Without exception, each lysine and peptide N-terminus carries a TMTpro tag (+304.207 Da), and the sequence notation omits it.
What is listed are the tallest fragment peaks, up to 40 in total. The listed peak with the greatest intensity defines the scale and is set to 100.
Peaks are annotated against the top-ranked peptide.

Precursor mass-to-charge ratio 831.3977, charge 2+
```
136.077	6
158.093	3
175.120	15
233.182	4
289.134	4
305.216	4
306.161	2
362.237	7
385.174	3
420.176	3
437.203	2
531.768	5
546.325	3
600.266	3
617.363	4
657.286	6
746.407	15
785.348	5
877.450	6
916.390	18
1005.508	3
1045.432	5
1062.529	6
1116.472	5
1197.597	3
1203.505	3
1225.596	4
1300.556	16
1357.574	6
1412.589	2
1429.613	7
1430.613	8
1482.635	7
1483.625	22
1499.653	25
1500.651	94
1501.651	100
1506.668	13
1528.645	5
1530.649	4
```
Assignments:
- y1, 175.12
- y2, 306.16
- y3, 437.20
- y4, 600.27
- y5, 657.29
- y6, 785.35
- y7, 916.39
- y8, 1045.43
- y9, 1116.47
- y10, 1203.51
- y11, 1300.56
- b1, 362.24
- b3, 546.33
- b4, 617.36
- b5, 746.41
- b6, 877.45
- b7, 1005.51
- b8, 1062.53
- b9, 1225.60
- y1-17, 158.09
- y2-17, 289.13
- y3-17, 420.18
- a9, 1197.60
- int PSAE, 385.17
- immonium Y, 136.08
- whole tag, 305.22
Hits:
1. GPSAEMQGYMMR (prob. 0.99)
Modified residues: only the fixed ones
Calculated monoisotopic mass: 1660.7696 Da
Explained intensity: 34%
Bonds covered: 11 of 11
Organism: Mus musculus
Order not fixed by the main ion series: none

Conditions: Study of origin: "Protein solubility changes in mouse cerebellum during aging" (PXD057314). Biological source: Mus musculus. Recorded for this sample: run type: fraction series; material: cerebellum; fraction: 64. Proteolysis was carried out with trypsin. Run on Orbitrap Exploris 480, fragmented with HCD.